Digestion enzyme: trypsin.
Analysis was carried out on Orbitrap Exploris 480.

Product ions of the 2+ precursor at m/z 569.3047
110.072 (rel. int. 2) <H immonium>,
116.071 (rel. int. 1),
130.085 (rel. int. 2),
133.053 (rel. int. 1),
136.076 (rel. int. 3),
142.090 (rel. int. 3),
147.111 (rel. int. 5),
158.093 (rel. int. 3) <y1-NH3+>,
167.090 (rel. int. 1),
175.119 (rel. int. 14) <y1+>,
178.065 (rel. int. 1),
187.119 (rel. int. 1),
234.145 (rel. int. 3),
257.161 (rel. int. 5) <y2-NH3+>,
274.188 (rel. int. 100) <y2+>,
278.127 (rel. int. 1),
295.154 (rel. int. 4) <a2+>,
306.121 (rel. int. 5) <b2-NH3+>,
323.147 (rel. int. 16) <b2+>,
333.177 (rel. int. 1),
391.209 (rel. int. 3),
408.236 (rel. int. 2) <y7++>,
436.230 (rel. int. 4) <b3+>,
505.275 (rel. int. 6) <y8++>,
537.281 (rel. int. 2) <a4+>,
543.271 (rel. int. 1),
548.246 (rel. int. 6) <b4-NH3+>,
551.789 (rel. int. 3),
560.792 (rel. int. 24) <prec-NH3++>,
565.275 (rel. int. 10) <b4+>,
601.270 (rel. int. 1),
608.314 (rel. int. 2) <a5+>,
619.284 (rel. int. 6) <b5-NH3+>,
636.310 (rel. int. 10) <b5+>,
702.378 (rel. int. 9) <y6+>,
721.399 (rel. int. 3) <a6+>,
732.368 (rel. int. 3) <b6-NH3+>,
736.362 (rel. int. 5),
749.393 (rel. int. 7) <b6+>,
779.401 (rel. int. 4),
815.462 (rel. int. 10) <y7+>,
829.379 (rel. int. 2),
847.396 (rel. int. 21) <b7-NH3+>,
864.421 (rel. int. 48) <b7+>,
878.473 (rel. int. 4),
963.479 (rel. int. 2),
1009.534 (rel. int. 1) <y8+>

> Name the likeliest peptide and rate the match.
QH(cam)IEAIDVR
Match confidence: 90%

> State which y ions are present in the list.
y1, y2, y6, y7 and y8.